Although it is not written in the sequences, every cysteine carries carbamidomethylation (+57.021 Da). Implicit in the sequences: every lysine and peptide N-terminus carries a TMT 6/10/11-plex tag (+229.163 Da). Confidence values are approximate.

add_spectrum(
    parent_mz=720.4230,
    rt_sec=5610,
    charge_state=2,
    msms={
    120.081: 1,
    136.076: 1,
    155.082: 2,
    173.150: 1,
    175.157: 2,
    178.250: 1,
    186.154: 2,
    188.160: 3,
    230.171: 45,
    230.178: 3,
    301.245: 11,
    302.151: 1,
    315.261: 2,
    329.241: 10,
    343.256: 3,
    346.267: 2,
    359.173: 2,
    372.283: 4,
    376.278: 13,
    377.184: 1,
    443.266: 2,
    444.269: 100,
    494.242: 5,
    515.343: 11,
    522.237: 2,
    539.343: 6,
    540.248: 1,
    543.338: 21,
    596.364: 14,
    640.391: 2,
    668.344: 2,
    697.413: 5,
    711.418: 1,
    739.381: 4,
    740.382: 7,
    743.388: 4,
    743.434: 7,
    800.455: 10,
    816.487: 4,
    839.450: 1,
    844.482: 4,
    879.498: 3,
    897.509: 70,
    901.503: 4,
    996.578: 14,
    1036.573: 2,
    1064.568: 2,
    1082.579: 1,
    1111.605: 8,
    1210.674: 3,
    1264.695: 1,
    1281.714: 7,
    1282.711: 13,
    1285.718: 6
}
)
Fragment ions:
376.278,y1 +K
539.343,y2 +Y
596.364,y3 +G
743.434,y4 +F
800.455,y5 +G
897.509,y6 +P
996.578,y7 +V
1111.605,y8 +D
329.241,b1 +V
444.269,b2 +D
543.338,b3 +V
640.391,b4 +P
697.413,b5 +G
844.482,b6 +F
901.503,b7 +G
1064.568,b8 +Y
301.245,a1
515.343,a3
816.487,a6
1036.573,a8
711.418,precursor-18^2
155.082,int. PG
302.151,int. PGF
359.173,int. PGFG
522.237,int. PGFGY
120.081,F immonium
136.076,Y immonium
230.171,whole tag
Matches:
1. VDVPGFGYK 0.99
Mods: only the fixed ones
Monoisotopic mass: 1438.8226 Da
Bond coverage: 8 of 8
Precursor neutral mass: 1438.831 Da
Residues the ladder does not order: none

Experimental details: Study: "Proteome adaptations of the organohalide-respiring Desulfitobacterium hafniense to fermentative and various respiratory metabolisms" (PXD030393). Origin (species): Desulfitobacterium hafniense DCB-2. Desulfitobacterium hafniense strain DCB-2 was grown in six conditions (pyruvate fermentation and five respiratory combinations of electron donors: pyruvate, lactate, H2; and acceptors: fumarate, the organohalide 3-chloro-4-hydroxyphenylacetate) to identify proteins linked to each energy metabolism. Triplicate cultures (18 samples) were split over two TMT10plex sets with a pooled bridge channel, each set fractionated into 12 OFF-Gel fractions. Conditions of this sample: strain: DCB-2; material: cells; extract: OFF-Gel peptide fraction; fraction: 06. Proteins were cut into peptides with trypsin. For these measurements the instrument was Orbitrap Fusion Lumos and fragmentation was done by HCD.